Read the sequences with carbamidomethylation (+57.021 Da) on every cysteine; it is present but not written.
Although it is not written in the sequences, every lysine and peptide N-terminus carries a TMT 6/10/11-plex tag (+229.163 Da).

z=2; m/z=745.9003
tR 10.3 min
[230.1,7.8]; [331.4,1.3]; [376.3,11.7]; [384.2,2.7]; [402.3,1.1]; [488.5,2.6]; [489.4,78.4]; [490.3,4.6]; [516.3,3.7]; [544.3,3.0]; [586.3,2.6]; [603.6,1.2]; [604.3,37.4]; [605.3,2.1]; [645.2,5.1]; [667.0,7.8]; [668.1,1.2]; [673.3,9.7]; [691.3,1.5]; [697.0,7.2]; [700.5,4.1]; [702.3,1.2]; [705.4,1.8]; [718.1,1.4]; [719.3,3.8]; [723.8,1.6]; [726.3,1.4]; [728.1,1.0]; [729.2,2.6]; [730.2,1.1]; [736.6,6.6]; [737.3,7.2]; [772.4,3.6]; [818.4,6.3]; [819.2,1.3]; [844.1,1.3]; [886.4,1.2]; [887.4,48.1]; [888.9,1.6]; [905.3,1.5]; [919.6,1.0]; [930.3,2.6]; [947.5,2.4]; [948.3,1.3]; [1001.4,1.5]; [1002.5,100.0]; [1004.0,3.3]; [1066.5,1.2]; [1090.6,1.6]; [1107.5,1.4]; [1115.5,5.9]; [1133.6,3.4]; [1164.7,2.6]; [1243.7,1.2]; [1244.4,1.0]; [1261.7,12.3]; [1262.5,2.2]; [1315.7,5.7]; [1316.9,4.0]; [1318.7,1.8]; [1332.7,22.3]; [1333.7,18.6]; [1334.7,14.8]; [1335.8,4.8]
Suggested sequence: PGCEVDDLK 0.99
Mods: only the fixed ones | Formula: C58[13C]8H109N13[15N]2O21S | Calculated mass: 1489.7852 Da | Error: +0.6 ppm | Bonds covered: 8 of 8 | Measured neutral mass: 1489.786 Da | Residues the ladder does not order: none
Peaks accounted for:
[230.1,7.8] <?>; [331.4,1.3] <?>; [376.3,11.7] <y1>; [384.2,2.7] <b2>; [402.3,1.1] <?>; [488.5,2.6] <?>; [489.4,78.4] <y2>; [490.3,4.6] <y2 iso1>; [516.3,3.7] <a3>; [544.3,3.0] <b3>; [586.3,2.6] <y3-H2O>; [603.6,1.2] <?>; [604.3,37.4] <y3>; [605.3,2.1] <y3 iso1>; [645.2,5.1] <a4>; [667.0,7.8] <?>; [668.1,1.2] <?>; [673.3,9.7] <b4>; [691.3,1.5] <?>; [697.0,7.2] <?>; [700.5,4.1] <?>; [702.3,1.2] <?>; [705.4,1.8] <?>; [718.1,1.4] <?>; [719.3,3.8] <y4>; [723.8,1.6] <?>; [726.3,1.4] <?>; [728.1,1.0] <?>; [729.2,2.6] <?>; [730.2,1.1] <?>; [736.6,6.6] <?>; [737.3,7.2] <?>; [772.4,3.6] <b5>; [818.4,6.3] <y5>; [819.2,1.3] <?>; [844.1,1.3] <?>; [886.4,1.2] <?>; [887.4,48.1] <b6>; [888.9,1.6] <?>; [905.3,1.5] <?>; [919.6,1.0] <?>; [930.3,2.6] <?>; [947.5,2.4] <y6>; [948.3,1.3] <?>; [1001.4,1.5] <?>; [1002.5,100.0] <b7>; [1004.0,3.3] <?>; [1066.5,1.2] <?>; [1090.6,1.6] <?>; [1107.5,1.4] <?>; [1115.5,5.9] <b8>; [1133.6,3.4] <?>; [1164.7,2.6] <y8>; [1243.7,1.2] <?>; [1244.4,1.0] <?>; [1261.7,12.3] <?>; [1262.5,2.2] <?>; [1315.7,5.7] <?>; [1316.9,4.0] <?>; [1318.7,1.8] <?>; [1332.7,22.3] <?>; [1333.7,18.6] <?>; [1334.7,14.8] <?>; [1335.8,4.8] <?>

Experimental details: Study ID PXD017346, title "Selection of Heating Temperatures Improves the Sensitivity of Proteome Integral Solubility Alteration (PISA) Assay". The sample under study is from Homo sapiens. Experimental condition: material: cell line lysate. The digest was prepared with trypsin. Setup: Orbitrap Fusion, CID. Expect fragment mass errors of up to 0.5 m/z.